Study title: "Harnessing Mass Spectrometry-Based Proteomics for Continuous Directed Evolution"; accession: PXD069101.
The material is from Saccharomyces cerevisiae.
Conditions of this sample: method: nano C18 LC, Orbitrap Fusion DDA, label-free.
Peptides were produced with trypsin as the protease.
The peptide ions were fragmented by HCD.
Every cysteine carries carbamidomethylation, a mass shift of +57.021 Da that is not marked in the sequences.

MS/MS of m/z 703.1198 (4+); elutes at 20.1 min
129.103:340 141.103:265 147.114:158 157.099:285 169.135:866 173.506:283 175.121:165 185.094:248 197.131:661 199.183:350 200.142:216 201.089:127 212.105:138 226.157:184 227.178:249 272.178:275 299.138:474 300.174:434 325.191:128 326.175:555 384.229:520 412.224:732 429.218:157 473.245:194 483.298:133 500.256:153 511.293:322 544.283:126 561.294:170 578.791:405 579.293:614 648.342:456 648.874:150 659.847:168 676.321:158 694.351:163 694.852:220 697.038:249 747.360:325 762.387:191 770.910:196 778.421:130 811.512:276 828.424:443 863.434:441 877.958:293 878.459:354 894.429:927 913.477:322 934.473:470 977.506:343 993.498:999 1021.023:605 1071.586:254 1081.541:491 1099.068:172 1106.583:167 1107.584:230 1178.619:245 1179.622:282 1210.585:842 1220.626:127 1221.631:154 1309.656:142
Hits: {"LWEALGVSGAAVDDEPKPVTNEDIKR": "99%"}
Modified residues: none
Molecular formula: C123H197N33O42
Monoisotopic mass: 2808.4294 Da
Mass error: +7.4 ppm
Cleavages seen: 12 of 25
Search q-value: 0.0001
Protein match: Sulfite reductase [NADPH] subunit beta (MET5, P47169)
Precursor neutral mass: 2808.450 Da
Identified fragments:
ion	m/z
y_1	175.121
y_3-NH3++	200.142
a_2	272.178
b_2	300.174
int PVTN	412.224
b_3	429.218
b_4	500.256
y_11++	648.874
y_13++	770.910
y_14++	828.424
y_15++	877.958
y_15++ M+1	878.459
y_18++	977.506
y_19++	1021.023
y_9	1071.586
y_21++	1099.068
b_25-NH3++	1309.656
Probable second peptide in the scan: PVEFATNPFGEAK, charge 2, m/z 703.86; its peaks: y_1 147.114, b_2 197.131, b_3 326.175, b_4 473.245, b_5 544.283, y_6 648.342, y_7 762.387, y_8 863.434, y_9 934.473, y_10 1081.541, y_11 1210.585